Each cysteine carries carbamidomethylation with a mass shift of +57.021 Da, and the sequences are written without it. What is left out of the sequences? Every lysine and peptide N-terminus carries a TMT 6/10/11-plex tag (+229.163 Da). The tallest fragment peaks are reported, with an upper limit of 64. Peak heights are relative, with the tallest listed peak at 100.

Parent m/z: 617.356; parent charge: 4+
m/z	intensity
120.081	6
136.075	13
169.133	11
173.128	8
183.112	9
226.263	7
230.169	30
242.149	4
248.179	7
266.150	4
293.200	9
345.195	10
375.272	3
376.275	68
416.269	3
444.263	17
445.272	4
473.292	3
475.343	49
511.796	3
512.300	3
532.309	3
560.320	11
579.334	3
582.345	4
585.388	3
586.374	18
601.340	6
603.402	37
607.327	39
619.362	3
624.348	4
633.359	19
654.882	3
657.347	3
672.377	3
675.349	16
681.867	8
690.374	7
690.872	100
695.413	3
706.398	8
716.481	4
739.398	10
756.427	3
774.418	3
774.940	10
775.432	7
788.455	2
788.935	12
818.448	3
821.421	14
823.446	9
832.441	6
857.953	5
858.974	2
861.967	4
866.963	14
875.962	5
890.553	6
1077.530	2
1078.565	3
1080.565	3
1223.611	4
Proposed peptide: DVYVDSKDPVSSLQVK
Estimated probability: 0.99
Modified residues: only the fixed ones; Chemical formula: C102[13C]12H187N22[15N]3O34; Calculated mass: 2465.3986 Da; Backbone bonds with an ion: 14 of 15; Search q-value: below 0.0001; Species: Homo sapiens; Precursor neutral mass: 2465.395 Da; Order taken from the database: S6-K7
Peak annotations:
376.28,y1
475.34,y2
603.40,y3
716.48,y4
890.55,y6
345.20,b1
444.26,b2
607.33,b3
706.40,b4
821.42,b5
633.36,b7²⁺
690.87,b8²⁺
739.40,b9²⁺
788.94,b10²⁺
832.44,b11²⁺
875.96,b12²⁺
585.39,y3-H2O
586.37,y3-NH3
624.35,b7-H2O²⁺
681.87,b8-H2O²⁺
823.45,b11-H2O²⁺
866.96,b12-H2O²⁺
416.27,a2
579.33,a3
242.15,internal LQ
473.29,internal KD
560.32,internal DSK
675.35,internal DSKD
136.08,imm. Y
230.17,tag ion

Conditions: The specimen is from Homo sapiens. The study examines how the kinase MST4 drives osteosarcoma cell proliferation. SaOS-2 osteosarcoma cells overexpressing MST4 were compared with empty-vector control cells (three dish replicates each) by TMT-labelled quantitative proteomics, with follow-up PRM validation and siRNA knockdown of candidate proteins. Sample details: strain: SaOS-2; material: osteosarcoma cells; tmt mix: MST4 overexpression and empty vector control, three replicates each. Proteins were cut into peptides with trypsin. Which instrument and fragmentation? Orbitrap Fusion and HCD.